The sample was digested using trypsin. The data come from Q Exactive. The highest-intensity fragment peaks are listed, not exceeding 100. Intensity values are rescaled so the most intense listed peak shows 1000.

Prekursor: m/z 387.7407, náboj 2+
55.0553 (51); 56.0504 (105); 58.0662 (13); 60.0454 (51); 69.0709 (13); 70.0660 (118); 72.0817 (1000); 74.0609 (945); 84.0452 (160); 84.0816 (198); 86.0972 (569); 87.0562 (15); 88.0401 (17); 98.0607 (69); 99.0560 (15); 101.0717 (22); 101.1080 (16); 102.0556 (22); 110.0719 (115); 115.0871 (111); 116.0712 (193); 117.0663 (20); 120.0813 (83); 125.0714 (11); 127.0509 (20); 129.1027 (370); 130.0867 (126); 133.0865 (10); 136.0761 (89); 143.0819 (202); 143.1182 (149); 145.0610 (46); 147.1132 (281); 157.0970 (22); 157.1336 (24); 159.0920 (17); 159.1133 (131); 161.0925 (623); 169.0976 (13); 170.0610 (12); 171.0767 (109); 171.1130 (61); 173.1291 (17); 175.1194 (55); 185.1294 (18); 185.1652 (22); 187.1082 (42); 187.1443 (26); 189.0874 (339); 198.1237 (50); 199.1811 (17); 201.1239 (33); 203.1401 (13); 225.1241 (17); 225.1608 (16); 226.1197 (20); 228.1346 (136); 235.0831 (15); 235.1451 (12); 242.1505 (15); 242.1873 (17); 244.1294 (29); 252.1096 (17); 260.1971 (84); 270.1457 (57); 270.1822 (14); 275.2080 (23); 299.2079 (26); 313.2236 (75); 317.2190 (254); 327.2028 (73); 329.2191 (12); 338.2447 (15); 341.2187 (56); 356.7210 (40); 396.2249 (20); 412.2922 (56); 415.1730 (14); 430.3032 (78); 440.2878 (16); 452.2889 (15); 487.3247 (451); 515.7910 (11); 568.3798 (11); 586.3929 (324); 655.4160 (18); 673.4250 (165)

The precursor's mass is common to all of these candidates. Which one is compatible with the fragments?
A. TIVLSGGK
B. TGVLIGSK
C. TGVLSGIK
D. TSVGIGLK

(D)
Count of matched b and y ions: 2 for A, 2 for B, 4 for C and 8 for D.

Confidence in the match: almost certain, 99%
Fragment matches: immonium S at 60.0454 | immonium V at 72.0817 | a1 at 74.0609 | immonium K-NH3 at 84.0816 | immonium L/I at 86.0972 | immonium K at 101.1080 | y1-H2O at 129.1027 | y1-NH3 at 130.0867 | int GI-CO at 143.1182 | y1 at 147.1132 | int VG at 157.0970 | int SV-CO at 159.1133 | a2 at 161.0925 | int SV-H2O at 169.0976 | b2-H2O at 171.0767 | int GI at 171.1130 | int SV at 187.1082 | b2 at 189.0874 | int SVG-H2O at 226.1197 | int GIG at 228.1346 | y2-H2O at 242.1873 | int SVG at 244.1294 | y2 at 260.1971 | b3-H2O at 270.1457 | int VGI at 270.1822 | y3-H2O at 299.2079 | y3 at 317.2190 | int VGIG at 327.2028 | int GIGL at 341.2187 | y4-H2O at 412.2922 | y4 at 430.3032 | y5 at 487.3247 | y6 at 586.3929 | y7-H2O at 655.4160 | y7 at 673.4250